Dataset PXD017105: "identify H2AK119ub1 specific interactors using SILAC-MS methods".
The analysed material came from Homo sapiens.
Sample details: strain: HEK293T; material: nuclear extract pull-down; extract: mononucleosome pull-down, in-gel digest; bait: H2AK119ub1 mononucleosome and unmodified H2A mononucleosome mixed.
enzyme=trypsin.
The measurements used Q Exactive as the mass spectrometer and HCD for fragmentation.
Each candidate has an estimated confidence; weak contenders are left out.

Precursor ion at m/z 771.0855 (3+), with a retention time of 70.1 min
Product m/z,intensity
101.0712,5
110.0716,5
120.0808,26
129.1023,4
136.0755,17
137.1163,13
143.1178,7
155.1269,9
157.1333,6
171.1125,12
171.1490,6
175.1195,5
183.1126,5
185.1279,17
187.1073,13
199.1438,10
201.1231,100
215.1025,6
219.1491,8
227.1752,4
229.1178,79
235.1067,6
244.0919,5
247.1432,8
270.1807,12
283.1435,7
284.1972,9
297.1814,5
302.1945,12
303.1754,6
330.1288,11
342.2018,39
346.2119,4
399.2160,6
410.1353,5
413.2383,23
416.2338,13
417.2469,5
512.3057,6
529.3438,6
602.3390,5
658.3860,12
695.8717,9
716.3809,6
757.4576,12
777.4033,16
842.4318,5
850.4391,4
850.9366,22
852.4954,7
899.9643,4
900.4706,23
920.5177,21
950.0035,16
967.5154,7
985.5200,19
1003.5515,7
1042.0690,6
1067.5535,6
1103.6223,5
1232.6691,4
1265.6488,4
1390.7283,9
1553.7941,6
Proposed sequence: DLLAVVFYGTEK(+8)DK(+8)NSVNFK(+8)
Certainty: confident
Other possibilities: none
Modifications: a heavy SILAC label on K12, a heavy SILAC label on K14 and a heavy SILAC label on K20
Chemical formula: C87[13C]18H163N19[15N]6O32
Mass error: +1.1 ppm
Cleavages seen: 16 of 19
Taxon: Homo sapiens
Explained peaks: 120.0808 = Imm-F; 136.0755 = Imm-Y; 137.1163 = y1-H2O; 143.1178 = AV-CO internal; 155.1269 = y1; 157.1333 = LA-CO internal; 171.1125 = AV internal; 171.1490 = VV-CO internal; 185.1279 = LA internal; 187.1073 = SV internal; 199.1438 = VV internal; 201.1231 = a2; 219.1491 = VF-CO internal; 227.1752 = LL internal; 229.1178 = b2; 247.1432 = VF internal; 270.1807 = AVV internal; 284.1972 = LAV internal; 302.1945 = y2; 342.2018 = b3; 346.2119 = VVF internal; 413.2383 = b4; 416.2338 = y3; 417.2469 = AVVF internal; 512.3057 = b5; 602.3390 = y5; 695.8717 = y12^2; 716.3809 = y6; 777.4033 = y13^2; 842.4318 = y14-NH3^2; 850.9366 = y14^2; 852.4954 = y7; 900.4706 = y15^2; 950.0035 = y16^2; 967.5154 = y8; 985.5200 = y17^2; 1042.0690 = y18^2; 1103.6223 = y9; 1232.6691 = y10; 1390.7283 = y12; 1553.7941 = y13